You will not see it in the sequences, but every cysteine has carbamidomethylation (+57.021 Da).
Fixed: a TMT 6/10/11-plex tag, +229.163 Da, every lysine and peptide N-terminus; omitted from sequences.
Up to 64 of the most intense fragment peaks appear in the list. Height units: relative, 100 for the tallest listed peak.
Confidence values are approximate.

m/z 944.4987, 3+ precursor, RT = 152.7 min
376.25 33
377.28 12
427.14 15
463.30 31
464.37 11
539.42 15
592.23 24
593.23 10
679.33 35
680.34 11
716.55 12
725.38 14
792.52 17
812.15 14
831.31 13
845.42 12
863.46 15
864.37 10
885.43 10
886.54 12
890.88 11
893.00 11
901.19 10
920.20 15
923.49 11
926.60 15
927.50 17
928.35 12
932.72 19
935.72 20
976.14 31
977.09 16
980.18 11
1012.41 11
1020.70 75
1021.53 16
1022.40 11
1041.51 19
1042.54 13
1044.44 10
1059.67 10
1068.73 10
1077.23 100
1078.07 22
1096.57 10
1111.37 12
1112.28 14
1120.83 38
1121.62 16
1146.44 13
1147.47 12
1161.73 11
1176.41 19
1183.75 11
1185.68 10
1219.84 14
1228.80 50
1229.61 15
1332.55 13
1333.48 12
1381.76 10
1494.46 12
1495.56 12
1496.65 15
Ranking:
* EGATGADPLPLETSAESLALSESK: 0.90
Modified residues: only the fixed ones
Precursor mass error: -3.9 ppm
Bonds covered: 9 of 23
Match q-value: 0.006
Species: Homo sapiens
Order taken from the database: E1-D7, P8-L9, P10-E16, S17-L18
Peaks accounted for:
376.25 33 y1
377.28 12 y1 iso1
427.14 15 none
463.30 31 y2
464.37 11 y2 iso1
539.42 15 none
592.23 24 y3
593.23 10 y3 iso1
679.33 35 y4
680.34 11 y4 iso1
716.55 12 none
725.38 14 none
792.52 17 y5
812.15 14 none
831.31 13 b7
845.42 12 y6-H2O
863.46 15 y6
864.37 10 y6 iso1
885.43 10 b16++
886.54 12 none
890.88 11 none
893.00 11 none
901.19 10 none
920.20 15 none
923.49 11 none
926.60 15 none
927.50 17 none
928.35 12 none
932.72 19 none
935.72 20 none
976.14 31 b18-H2O++
977.09 16 none
980.18 11 none
1012.41 11 none
1020.70 75 b19++
1021.53 16 none
1022.40 11 none
1041.51 19 b9
1042.54 13 b9 iso1
1044.44 10 none
1059.67 10 none
1068.73 10 none
1077.23 100 b20++
1078.07 22 none
1096.57 10 none
1111.37 12 none
1112.28 14 none
1120.83 38 b21++
1121.62 16 none
1146.44 13 none
1147.47 12 none
1161.73 11 none
1176.41 19 none
1183.75 11 none
1185.68 10 none
1219.84 14 none
1228.80 50 b23++
1229.61 15 none
1332.55 13 none
1333.48 12 none
1381.76 10 none
1494.46 12 none
1495.56 12 none
1496.65 15 none

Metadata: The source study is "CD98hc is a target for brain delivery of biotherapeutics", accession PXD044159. Organism(s): Homo sapiens. For digestion, trypsin was used. Fragmentation: CID; instrument: Orbitrap Fusion. The fragment scans are low resolution (about ±0.5 m/z).